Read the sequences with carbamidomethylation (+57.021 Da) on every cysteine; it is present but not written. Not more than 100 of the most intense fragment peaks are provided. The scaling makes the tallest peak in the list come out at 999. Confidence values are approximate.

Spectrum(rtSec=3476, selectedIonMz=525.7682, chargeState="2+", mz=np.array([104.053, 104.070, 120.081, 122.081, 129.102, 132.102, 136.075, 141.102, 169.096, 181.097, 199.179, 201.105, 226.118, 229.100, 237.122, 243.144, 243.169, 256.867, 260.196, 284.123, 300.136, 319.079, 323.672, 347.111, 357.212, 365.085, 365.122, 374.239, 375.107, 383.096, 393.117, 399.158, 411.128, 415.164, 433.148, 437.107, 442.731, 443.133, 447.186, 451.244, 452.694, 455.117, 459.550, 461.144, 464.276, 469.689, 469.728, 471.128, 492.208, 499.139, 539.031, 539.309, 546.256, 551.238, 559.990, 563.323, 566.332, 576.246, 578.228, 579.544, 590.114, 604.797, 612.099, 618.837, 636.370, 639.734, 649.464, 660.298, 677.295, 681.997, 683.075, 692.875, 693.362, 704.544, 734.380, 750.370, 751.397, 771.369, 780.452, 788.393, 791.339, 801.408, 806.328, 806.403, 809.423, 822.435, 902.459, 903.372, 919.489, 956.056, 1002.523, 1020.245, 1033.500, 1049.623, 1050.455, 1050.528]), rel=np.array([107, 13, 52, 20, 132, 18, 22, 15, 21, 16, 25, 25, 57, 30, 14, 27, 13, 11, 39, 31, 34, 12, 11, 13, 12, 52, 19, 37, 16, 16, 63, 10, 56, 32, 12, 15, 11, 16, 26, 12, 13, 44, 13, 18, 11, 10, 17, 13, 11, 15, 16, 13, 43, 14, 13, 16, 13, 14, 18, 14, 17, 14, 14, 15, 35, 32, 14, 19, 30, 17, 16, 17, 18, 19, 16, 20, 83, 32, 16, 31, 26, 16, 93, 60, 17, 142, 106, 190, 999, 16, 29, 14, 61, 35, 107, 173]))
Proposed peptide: MPADYVNKL
How sure: 99%
Other candidates: n/a
Error: +0.3 ppm | Protein: Cullin-5 (CUL5, Q93034) | Protein positions: 485-493 | Species: Homo sapiens | Observed mass: 1049.522 Da | Order not shown by the fragments: none
Fragment ions: {"y8": 919.49, "precursor": 1050.53, "y7": 822.44, "imm M": 104.05, "y8-NH3": 902.46, "y6": 751.40, "int. PADYV": 546.26, "y2": 260.20, "y3": 374.24, "y5": 636.37, "b3": 300.14, "b4": 415.16, "int. PAD": 284.12, "b6": 677.30, "b2": 229.10, "int. NK": 243.14, "b7": 791.34, "int. PADY": 447.19, "a2": 201.11, "imm Y": 136.08, "int. PA": 169.10, "int. PADYVN": 660.30, "b5": 578.23, "y1": 132.10, "int. PA-CO": 141.10, "y2-NH3": 243.17, "y3-NH3": 357.21, "y8-H2O^2": 451.24, "int. DYVN": 492.21}

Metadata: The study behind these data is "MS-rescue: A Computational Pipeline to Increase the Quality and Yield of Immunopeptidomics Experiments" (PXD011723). Species of origin: Homo sapiens. No protease step here; the peptides were measured undigested. Recorded on Orbitrap Fusion Lumos.